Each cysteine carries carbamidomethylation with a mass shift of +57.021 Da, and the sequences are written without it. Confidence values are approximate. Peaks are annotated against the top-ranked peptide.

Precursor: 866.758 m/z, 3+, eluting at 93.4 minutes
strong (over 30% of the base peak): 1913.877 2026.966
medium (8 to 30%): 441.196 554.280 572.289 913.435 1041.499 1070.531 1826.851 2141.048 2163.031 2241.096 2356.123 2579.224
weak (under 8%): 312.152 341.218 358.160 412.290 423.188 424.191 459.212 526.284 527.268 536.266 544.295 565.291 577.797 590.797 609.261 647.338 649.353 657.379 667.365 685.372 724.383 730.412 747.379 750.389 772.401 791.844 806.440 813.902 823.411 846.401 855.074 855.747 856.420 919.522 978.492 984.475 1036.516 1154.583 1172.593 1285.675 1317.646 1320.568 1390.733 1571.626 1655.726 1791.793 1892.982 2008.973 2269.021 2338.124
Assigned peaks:
* 590.797 = y10(2+)
* 647.338 = y11(2+) +L
* 747.379 = y13(2+) +AE
* 856.420 = y15(2+) +SM
* 1826.851 = y16 +D
* 1913.877 = y17 +S
* 2026.966 = y18 +I
* 1070.531 = y19(2+) +L
* 2241.096 = y20 +T
* 2356.123 = y21 +D
* 358.160 = b3 +ELD
* 459.212 = b4 +T
* 572.289 = b5 +L
* 685.372 = b6 +I
* 772.401 = b7 +S
* 2008.973 = y18-18
* 2338.124 = y21-18
* 441.196 = b4-18
* 554.280 = b5-18
* 667.365 = b6-18
* 544.295 = a5
* 657.379 = a6
Suggested sequence: ELDTLISDSMAELAAYRDDIQTK [probable]
Modified residues: none; Bonds covered: 10 of 22; From protein: Apolipoprotein Eb (apoeb, A0A8D0A7W0); Position in protein: 63-85

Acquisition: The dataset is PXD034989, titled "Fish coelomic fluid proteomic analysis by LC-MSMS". Proteolysis was carried out with trypsin. Measurements were performed with timsTOF Pro as the instrument.